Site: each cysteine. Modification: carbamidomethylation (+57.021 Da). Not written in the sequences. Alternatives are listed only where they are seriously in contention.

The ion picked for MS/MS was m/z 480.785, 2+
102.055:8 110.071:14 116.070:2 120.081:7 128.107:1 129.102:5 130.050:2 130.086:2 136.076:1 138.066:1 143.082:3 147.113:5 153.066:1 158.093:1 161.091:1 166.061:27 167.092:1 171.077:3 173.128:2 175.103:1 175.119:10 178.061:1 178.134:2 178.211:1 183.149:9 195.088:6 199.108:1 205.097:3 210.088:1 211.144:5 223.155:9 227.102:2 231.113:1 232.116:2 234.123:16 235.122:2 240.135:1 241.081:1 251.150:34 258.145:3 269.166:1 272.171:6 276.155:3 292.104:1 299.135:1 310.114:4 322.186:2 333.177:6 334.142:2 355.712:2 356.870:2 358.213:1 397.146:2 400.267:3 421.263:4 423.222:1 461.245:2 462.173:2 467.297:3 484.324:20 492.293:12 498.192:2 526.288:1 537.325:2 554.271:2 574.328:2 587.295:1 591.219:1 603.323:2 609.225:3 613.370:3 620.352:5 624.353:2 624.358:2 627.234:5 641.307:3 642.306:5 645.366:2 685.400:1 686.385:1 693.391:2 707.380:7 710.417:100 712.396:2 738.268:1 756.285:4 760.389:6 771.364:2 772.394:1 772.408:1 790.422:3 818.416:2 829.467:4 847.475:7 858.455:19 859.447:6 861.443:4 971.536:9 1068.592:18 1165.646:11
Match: IHPEPVIR, very high, 99%
Mods: none | Formula: C44H73N13O11 | Share of listed intensity explained: 41% | Bonds covered: 5 of 7 | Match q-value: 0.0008 | Observed mass: 959.555 Da
Explained peaks: 102.06 (imm(E)) | 110.07 (imm(H)) | 158.09 (y1-NH3) | 175.12 (y1) | 223.16 (a2) | 251.15 (b2) | 355.71 (y6^2) | 423.22 (int PEPV) | 467.30 (y4-NH3) | 484.32 (y4) | 613.37 (y5) | 693.39 (y6-NH3) | 710.42 (y6) | 829.47 (y7-H2O) | 847.48 (y7)

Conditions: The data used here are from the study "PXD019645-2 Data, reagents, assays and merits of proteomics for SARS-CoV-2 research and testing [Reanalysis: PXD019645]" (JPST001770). Peptides were produced with trypsin as the protease. Mass spectrometer used: Orbitrap Fusion Lumos.